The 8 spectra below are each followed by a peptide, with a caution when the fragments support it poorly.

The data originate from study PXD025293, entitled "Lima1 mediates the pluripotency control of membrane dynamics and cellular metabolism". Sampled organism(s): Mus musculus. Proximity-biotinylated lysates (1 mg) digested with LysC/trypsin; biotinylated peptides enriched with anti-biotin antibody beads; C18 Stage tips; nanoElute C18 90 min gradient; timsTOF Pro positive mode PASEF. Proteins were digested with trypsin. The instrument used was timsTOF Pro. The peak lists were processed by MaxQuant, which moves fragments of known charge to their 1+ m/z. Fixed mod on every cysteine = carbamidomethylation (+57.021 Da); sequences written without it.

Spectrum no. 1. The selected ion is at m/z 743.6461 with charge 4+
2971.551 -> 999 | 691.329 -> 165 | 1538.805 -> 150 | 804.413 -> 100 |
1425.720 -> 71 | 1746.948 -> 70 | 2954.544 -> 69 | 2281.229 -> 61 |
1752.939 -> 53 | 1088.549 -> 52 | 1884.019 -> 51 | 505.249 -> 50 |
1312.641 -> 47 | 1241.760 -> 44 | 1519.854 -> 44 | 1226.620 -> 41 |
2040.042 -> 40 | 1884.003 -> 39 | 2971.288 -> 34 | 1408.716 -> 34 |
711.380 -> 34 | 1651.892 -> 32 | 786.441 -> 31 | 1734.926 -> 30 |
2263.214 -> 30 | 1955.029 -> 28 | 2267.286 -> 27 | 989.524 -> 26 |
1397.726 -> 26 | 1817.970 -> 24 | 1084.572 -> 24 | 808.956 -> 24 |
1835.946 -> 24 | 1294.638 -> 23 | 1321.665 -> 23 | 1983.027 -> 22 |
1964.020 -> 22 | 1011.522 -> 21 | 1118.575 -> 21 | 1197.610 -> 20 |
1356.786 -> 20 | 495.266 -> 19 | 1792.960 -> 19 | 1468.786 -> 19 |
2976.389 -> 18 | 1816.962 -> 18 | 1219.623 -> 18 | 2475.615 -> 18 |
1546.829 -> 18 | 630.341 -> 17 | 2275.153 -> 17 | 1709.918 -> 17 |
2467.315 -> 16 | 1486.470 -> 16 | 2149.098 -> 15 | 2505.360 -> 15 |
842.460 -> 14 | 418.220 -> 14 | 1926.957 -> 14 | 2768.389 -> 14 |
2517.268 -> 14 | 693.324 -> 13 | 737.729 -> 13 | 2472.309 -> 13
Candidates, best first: {"VRTVVSGSCAAHSLLITTEGKLWSWGR": 0.99}
Monoisotopic mass: 2970.5498 Da
Precursor error: +1.8 ppm
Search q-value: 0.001
Peak annotations:
y3+: 418.220
y4+: 505.249
y5+: 691.329
y6+: 804.413
y8+: 989.524
y8++: 495.266
y9+: 1118.575
y10+: 1219.623
y13+: 1546.829
y15+: 1746.948
y16+: 1884.019
y17+: 1955.029
b8+: 786.441
b11+: 1088.549
b13+: 1312.641
b14+: 1425.720
b15+: 1538.805
b16+: 1651.892
b17+: 1752.939
b19+: 1983.027
b20+: 2040.042
b21++: 1084.572
b22+: 2281.229
b23+: 2467.315
b13-H2O+: 1294.638
b14-NH3+: 1408.716
b17-H2O+: 1734.926
b20-H2O++: 1011.522
b22-H2O+: 2263.214
a14+: 1397.726
p+: 2971.551

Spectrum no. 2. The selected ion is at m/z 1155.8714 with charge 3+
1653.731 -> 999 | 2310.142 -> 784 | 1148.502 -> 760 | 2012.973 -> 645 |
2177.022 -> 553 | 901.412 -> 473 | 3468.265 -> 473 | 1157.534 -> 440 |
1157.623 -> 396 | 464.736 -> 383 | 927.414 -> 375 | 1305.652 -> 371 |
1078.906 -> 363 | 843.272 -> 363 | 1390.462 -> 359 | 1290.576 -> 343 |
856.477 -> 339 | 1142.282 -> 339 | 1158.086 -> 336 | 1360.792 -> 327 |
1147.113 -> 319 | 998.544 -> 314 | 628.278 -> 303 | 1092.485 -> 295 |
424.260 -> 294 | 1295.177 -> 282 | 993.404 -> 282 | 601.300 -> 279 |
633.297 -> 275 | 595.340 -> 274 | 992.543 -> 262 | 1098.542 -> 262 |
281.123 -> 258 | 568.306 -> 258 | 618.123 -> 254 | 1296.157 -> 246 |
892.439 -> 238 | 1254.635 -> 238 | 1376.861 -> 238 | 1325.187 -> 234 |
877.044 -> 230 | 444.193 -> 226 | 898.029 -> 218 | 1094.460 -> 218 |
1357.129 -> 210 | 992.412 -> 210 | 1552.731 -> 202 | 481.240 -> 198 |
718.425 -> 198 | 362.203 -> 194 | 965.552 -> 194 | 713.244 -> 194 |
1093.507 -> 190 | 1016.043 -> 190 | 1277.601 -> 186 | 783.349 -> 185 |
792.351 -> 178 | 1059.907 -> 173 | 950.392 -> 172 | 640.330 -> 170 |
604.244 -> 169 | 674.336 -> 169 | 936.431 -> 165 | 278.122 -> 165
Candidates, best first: {"[-17.0265]-QHALAEGLTEEEYQAFLVYAAGVYSNM[+15.9949]GNYK": 0.90}
Monoisotopic mass: 3464.5871 Da
Precursor error: +1.5 ppm
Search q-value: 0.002
Peak annotations:
y4+: 481.240
y5+: 628.278
y8+: 992.412
y10+: 1148.502
y12+: 1290.576
b6+: 633.297
b15+: 1653.731
b18+: 2012.973

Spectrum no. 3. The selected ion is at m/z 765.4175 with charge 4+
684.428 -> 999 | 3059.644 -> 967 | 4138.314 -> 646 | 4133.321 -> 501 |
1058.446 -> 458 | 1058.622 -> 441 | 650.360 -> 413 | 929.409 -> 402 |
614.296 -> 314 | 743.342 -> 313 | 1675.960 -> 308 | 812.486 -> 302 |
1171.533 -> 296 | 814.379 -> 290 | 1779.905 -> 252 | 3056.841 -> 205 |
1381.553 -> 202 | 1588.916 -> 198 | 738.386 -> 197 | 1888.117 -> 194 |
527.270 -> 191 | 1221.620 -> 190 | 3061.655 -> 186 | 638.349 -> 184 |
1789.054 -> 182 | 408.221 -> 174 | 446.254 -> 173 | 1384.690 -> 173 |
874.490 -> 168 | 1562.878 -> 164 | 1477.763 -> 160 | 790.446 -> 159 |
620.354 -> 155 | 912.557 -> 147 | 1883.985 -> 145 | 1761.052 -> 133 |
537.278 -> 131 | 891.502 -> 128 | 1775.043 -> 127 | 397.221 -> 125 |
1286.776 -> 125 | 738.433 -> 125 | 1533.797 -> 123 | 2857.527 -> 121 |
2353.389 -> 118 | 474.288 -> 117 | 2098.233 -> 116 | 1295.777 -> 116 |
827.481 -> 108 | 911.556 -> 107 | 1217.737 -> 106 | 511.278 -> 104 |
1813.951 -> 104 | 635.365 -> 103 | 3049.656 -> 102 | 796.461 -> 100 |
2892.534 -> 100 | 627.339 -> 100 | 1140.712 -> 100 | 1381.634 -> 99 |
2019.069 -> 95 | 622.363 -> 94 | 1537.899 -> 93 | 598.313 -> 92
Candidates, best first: {"SLHAQIIQLFKPWILVLEDAESSHQR": 0.99}
Monoisotopic mass: 3057.6400 Da
Precursor error: +0.3 ppm
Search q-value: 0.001
Peak annotations:
y4+: 527.270
y5+: 614.296
y6+: 743.342
y7+: 814.379
y8+: 929.409
y9+: 1058.446
y10+: 1171.533
y15+: 1779.905
b5+: 537.278
b6+: 650.360
b8+: 891.502
b8++: 446.254
b13+: 1562.878
b14+: 1675.960
b15+: 1789.054
b16+: 1888.117
a6+: 622.363
a15+: 1761.052
internal-PWI: 397.221

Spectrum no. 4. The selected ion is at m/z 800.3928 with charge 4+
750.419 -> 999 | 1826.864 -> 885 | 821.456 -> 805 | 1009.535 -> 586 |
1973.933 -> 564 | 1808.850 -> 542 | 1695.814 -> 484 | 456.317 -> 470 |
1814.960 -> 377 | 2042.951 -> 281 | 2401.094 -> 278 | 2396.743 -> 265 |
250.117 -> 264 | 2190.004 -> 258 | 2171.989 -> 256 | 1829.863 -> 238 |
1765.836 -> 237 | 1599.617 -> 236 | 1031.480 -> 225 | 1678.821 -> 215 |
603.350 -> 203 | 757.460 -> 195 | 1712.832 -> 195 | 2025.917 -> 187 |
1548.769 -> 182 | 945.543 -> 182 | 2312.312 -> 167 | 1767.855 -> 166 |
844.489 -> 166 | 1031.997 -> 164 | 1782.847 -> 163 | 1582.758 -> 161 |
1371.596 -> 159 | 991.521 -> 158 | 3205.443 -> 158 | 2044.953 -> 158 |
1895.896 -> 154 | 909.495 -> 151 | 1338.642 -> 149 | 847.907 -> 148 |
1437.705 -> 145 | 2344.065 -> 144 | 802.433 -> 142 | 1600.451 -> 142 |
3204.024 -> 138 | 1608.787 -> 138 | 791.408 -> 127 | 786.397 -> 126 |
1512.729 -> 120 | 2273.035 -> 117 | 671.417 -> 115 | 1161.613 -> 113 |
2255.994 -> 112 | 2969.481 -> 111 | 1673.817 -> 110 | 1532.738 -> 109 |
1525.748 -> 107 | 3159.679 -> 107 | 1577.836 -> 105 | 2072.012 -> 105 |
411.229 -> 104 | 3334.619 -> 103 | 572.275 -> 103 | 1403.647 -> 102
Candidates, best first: {"NYSEGLSVHTHIVSTSNFSETSAFM[+15.9949]PVLK": 0.90}
Monoisotopic mass: 3197.5339 Da
Precursor error: +2.6 ppm
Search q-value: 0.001
Peak annotations:
y4+: 456.317
y5+: 603.350
y6+: 750.419
y7+: 821.456
y7++: 411.229
y9+: 1009.535
b12+: 1338.642
b13+: 1437.705
b16+: 1712.832
b17+: 1826.864
b18+: 1973.933
b20+: 2190.004
y7-CH4SO+: 757.460
y8-CH4SO+: 844.489
y9-CH4SO+: 945.543
y9-H2O+: 991.521
y11-CH4SO+: 1161.613
b16-H2O++: 847.907
b17-H2O+: 1808.850
b19-H2O+: 2042.951
b20-H2O+: 2171.989
b21-H2O+: 2273.035
a2+: 250.117

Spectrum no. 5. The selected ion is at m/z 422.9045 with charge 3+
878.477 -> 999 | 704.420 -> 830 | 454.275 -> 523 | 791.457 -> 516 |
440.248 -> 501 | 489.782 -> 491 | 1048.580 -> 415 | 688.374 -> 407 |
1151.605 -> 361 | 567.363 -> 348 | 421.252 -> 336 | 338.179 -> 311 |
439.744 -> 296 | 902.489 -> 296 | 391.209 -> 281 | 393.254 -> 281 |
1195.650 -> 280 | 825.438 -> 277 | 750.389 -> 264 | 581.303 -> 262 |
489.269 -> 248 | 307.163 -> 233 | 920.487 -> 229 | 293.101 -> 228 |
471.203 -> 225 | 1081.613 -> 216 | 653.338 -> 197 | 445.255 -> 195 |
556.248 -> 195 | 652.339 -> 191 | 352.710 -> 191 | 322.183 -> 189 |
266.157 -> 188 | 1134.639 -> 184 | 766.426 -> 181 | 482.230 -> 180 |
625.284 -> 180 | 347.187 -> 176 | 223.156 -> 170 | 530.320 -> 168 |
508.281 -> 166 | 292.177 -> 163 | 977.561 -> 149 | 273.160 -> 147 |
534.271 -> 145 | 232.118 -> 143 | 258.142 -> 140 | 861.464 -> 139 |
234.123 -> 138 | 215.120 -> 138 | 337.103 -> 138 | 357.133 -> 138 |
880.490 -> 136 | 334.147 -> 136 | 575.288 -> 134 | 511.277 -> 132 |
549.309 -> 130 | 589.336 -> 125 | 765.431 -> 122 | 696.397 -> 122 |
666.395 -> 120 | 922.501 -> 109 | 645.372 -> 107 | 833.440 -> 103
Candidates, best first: {"AFAVSSHLGIHK": 0.99}
Monoisotopic mass: 1265.6881 Da
Precursor error: +2.8 ppm
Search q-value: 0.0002
Peak annotations:
y4+: 454.275
y5+: 567.363
y6+: 704.420
y6++: 352.710
y7+: 791.457
y8+: 878.477
y8++: 439.744
y9+: 977.561
y10+: 1048.580
y11+: 1195.650
y8-NH3+: 861.464
y11-H2O++: 589.336
internal-AVS: 258.142
internal-SHL: 338.179
internal-HLGI: 421.252

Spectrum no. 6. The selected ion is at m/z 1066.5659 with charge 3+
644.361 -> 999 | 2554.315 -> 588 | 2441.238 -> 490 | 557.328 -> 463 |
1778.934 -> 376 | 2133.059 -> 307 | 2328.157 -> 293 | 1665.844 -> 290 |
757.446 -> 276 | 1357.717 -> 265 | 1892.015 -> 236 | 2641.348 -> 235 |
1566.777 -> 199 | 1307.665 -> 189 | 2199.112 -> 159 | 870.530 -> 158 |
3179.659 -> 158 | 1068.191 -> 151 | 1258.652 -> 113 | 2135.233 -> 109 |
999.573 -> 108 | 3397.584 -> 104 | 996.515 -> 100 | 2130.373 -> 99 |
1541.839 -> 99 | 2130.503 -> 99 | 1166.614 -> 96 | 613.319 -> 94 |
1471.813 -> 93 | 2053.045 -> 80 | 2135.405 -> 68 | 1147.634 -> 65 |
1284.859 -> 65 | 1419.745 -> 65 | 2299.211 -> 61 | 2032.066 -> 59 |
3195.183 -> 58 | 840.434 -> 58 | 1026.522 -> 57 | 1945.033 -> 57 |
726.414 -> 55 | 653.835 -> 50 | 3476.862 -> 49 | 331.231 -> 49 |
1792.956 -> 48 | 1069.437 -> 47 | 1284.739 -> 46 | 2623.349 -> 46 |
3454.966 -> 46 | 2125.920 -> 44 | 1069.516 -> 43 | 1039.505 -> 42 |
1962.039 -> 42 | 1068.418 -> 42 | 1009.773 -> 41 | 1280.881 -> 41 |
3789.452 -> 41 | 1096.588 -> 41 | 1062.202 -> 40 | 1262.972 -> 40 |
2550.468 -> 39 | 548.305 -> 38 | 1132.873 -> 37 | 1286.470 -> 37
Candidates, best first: {"VFLPSHSLDAVSPTDVLLCFELLSPELAK": 0.99}
Monoisotopic mass: 3196.6730 Da
Precursor error: +0.9 ppm
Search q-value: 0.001
Peak annotations:
y3+: 331.231
y5+: 557.328
y6+: 644.361
y7+: 757.446
y8+: 870.530
y9+: 999.573
y11++: 653.835
y12+: 1419.745
y17+: 1945.033
y18+: 2032.066
b9+: 996.515
b11+: 1166.614
b15+: 1566.777
b16+: 1665.844
b17+: 1778.934
b18+: 1892.015
b19++: 1026.522
b20+: 2199.112
b21+: 2328.157
b22+: 2441.238
b23+: 2554.315
b24+: 2641.348
b24-H2O+: 2623.349

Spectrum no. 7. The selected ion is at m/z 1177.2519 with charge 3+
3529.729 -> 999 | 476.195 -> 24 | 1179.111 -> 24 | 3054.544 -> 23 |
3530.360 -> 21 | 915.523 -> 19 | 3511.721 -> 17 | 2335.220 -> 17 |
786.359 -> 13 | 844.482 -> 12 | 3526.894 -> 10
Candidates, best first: {"APCFPNVTTLQDLASGAALAATIHCYCPQLLR": 0.60, "none of these": 0.40}
Peak annotations:
y28+: 3054.544
b4+: 476.195
b7+: 786.359
p+: 3529.729

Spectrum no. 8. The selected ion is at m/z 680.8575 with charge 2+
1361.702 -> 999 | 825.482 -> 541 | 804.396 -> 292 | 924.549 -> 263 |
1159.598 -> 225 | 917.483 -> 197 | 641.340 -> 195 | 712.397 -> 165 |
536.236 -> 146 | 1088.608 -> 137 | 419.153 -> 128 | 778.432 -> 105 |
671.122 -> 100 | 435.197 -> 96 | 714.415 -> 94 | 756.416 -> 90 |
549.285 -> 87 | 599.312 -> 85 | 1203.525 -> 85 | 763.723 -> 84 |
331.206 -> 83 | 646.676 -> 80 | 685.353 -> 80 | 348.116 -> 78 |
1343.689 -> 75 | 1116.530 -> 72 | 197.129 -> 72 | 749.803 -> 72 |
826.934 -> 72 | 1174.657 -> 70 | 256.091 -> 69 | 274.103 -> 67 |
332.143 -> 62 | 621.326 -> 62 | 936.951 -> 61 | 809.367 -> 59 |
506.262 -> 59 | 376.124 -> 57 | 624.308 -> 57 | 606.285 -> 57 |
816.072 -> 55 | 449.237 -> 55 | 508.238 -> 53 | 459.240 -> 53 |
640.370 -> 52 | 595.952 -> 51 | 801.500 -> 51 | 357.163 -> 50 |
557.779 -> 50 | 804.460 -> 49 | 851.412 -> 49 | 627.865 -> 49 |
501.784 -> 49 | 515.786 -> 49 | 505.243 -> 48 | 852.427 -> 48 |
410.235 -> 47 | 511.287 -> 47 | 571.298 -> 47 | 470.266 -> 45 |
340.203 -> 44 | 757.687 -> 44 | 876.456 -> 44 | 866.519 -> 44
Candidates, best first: {"ADSYVLLEHSVK": 0.99}
Monoisotopic mass: 1359.7034 Da
Precursor error: -2.2 ppm
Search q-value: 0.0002
Peak annotations:
y4+: 470.266
y5+: 599.312
y6+: 712.397
y7+: 825.482
y8+: 924.549
y10+: 1174.657
b3+: 274.103
b5+: 536.236
b3-H2O+: 256.091
b4-H2O+: 419.153
a5+: 508.238